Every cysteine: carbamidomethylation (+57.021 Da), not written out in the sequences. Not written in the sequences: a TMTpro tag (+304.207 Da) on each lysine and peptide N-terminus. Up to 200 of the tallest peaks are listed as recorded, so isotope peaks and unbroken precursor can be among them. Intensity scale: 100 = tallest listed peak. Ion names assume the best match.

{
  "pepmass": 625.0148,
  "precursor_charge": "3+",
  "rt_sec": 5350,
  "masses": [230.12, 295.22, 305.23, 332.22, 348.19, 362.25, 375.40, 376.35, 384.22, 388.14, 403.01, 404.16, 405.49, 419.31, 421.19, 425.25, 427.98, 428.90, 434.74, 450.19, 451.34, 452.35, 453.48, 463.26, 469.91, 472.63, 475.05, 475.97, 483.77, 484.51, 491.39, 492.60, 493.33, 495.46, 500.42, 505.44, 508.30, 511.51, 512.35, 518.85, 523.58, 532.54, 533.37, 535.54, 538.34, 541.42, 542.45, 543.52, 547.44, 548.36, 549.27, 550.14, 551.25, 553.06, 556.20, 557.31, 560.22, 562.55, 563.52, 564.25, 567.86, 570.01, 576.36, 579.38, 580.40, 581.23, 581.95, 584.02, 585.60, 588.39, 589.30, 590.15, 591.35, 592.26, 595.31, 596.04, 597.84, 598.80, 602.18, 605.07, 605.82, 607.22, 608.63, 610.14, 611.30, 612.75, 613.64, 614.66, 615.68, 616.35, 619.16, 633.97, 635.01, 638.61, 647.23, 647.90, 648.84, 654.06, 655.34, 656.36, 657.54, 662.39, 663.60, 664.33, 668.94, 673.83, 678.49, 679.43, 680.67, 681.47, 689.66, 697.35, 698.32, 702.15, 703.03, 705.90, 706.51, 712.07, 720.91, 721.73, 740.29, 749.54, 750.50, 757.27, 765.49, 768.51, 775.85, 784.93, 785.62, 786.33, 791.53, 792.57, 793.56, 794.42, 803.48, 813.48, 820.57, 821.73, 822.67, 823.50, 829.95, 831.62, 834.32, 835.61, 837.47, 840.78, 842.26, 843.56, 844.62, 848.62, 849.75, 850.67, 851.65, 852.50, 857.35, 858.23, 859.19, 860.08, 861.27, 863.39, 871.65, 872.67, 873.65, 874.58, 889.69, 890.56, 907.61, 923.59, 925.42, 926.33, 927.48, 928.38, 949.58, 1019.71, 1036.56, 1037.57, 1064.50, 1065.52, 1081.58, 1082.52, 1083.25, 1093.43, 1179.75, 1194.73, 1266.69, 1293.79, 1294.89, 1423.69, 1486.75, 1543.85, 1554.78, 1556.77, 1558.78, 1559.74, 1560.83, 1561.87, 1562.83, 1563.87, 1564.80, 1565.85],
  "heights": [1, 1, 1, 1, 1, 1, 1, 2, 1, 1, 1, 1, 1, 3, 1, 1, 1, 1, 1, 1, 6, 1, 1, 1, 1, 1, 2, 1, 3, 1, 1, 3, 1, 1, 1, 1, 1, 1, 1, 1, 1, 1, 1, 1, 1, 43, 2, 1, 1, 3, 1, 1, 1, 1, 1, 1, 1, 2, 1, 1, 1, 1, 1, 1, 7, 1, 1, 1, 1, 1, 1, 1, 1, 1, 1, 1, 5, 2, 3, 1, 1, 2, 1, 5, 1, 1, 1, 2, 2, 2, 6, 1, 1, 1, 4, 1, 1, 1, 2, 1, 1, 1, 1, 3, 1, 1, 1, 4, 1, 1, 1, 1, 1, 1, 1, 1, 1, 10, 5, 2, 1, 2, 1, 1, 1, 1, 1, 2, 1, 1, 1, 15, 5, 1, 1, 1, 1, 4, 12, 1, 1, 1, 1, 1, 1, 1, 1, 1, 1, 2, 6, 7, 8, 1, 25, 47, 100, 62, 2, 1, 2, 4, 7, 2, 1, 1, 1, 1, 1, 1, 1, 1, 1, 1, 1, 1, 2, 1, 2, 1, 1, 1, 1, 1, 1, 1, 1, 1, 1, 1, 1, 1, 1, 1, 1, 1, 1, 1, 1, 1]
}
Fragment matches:
| m/z | ion |
|---|---|
| 451.34 | y1+ +K |
| 580.40 | y2+ +E |
| 679.43 | y3+ +V |
| 792.57 | y4+ +L |
| 749.54 | y10++ |
| 376.35 | b1+ +A |
| 419.31 | b5++ |
| 483.77 | b6++ +E |
| 541.42 | b7++ +D |
| 597.84 | b8++ +L |
| 647.23 | b9++ +V |
| 712.07 | b10++ +E |
| 1064.50 | b7-NH3+ |
| 619.16 | parent-H2O+++ |
| 452.35 | y1+ isotope |
| 581.23 | y2+ isotope |
| 793.56 | y4+ isotope |
| 1065.52 | b7-NH3+ isotope |
Candidate sequences:
- ASSMREDLVEK (confidence 99%)
Modified residues: only the fixed ones; Molecular formula: C67[13C]14H139N17[15N]4O26S; Theoretical neutral mass: 1872.0272 Da; Precursor mass error: -2.5 ppm; Backbone bonds with an ion: 7 of 10; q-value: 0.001; Organism: Homo sapiens; Observed mass: 1872.023 Da

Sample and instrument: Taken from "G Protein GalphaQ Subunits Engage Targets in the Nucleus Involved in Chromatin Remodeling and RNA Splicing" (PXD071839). Species: Homo sapiens. Biotin labeling (500 µM, 1 h), streptavidin pulldown, on-bead trypsin digestion, TMT10plex labeling, high-pH reversed-phase fractionation into 8 fractions; nano-LC C18 on Orbitrap Fusion with multinotch SPS-MS3; Proteome Discoverer 2.4. The sample: strain: HEK293A; material: cells; extract: streptavidin pulldown of biotinylated proteins; multiplexed conditions: Galphaq(Q209L)-TurboID, Galphaq(wild type)-TurboID, TurboID-CaaX control. Proteins were cut into peptides with trypsin. Which instrument and fragmentation? Orbitrap Fusion and CID. MS2 resolution: low (0.5 m/z tolerance).